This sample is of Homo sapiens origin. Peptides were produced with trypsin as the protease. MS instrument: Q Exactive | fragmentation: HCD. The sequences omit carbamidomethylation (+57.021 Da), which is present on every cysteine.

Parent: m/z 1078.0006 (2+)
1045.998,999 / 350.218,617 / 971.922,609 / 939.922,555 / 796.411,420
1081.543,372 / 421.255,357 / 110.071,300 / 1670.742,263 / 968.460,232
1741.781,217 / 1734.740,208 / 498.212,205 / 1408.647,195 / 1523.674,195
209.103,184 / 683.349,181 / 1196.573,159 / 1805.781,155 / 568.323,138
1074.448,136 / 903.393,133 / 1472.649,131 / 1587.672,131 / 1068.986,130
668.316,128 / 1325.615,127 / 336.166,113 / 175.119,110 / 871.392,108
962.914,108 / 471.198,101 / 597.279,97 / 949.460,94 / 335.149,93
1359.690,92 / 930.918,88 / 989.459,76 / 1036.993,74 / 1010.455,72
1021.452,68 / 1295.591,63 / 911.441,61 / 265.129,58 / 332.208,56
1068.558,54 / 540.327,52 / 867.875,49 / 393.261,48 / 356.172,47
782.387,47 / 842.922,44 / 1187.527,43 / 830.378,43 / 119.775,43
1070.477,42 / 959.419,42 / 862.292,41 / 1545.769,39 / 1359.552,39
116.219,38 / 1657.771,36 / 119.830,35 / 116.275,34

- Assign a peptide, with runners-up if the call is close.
  IVHAFDM(ox)EDLGDKAVYCR
Match confidence: 0.99

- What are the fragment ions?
  1045.998 precursor-CH4SO^2+; 350.218 b3; 971.922 y16^2+; 939.922 y16-CH4SO^2+; 796.411 y6; 1081.543 y9; 421.255 b4; 110.071 immonium H; 1670.742 y14-CH4SO; 968.460 y8; 1741.781 y15-CH4SO; 1734.740 y14; 498.212 y3; 1408.647 y12-CH4SO; 1523.674 y13-CH4SO; 209.103 internal HA; 683.349 b6; 1196.573 y10; 1805.781 y15; 568.323 b5; 1074.448 b9; 903.393 y15^2+; 1472.649 y12; 1587.672 y13; 1068.986 precursor-H2O^2+; 668.316 y5; 1325.615 y11; 175.119 y1; 871.392 y15-CH4SO^2+; 962.914 y16-H2O^2+; 471.198 internal HAFD; 597.279 y4; 335.149 y2; 989.459 y17-CH4SO^2+; 1010.455 b9-CH4SO; 1021.452 y17^2+; 1295.591 b12-CH4SO; 911.441 y7; 332.208 b3-H2O; 540.327 a5; 867.875 y14^2+; 393.261 a4; 356.172 internal HAF; 1187.527 b10; 830.378 b7; 959.419 b8; 1657.771 b15

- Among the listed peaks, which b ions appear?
  b3, b4, b5, b6, b7, b8, b9, b10 and b15.

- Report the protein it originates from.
  CDGSH iron-sulfur domain-containing protein 1 (CISD1, Q9NZ45), residues 56 to 73.